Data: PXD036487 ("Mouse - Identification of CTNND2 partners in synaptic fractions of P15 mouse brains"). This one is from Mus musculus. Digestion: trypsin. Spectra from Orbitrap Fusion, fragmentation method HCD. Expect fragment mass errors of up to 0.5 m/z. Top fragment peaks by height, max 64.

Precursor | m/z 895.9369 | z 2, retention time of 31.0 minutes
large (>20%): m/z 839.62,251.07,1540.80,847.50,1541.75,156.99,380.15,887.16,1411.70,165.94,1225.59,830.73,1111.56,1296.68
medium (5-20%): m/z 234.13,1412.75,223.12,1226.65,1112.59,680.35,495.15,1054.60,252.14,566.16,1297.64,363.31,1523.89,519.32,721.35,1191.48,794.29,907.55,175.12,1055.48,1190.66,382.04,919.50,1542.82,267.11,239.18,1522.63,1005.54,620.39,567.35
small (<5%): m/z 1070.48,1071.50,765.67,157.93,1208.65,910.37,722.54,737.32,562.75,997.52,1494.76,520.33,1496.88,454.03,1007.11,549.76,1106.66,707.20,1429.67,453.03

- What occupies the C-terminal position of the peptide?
  The residue is arginine (R).

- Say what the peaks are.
  - y16²⁺, 839.62
- b2, 251.07
- y15, 1540.80
- y15 isotope, 1541.75
- y1-H2O, 156.99
- b3, 380.15
- parent-H2O²⁺, 887.16
- y14, 1411.70
- y12, 1225.59
- y11, 1111.56
- y13, 1296.68
- b2-NH3, 234.13
- y14 isotope, 1412.75
- a2, 223.12
- y12 isotope, 1226.65
- y11 isotope, 1112.59
- b6, 680.35
- b4, 495.15
- y10, 1054.60
- b5, 566.16
- y13 isotope, 1297.64
- y3, 363.31
- y5, 519.32
- y7, 721.35
- b8, 794.29
- b9, 907.55
- y1, 175.12
- y10 isotope, 1055.48
- y15-H2O, 1522.63
- y6, 620.39
- b10, 1070.48
- y12-NH3, 1208.65
- y7 isotope, 722.54
- b7, 737.32
- y9, 997.52
- y5 isotope, 520.33

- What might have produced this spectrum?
  IHEDANGGIYTTGVTSR (0.99)

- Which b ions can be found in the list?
  b2, b3, b4, b5, b6, b7, b8, b9 and b10.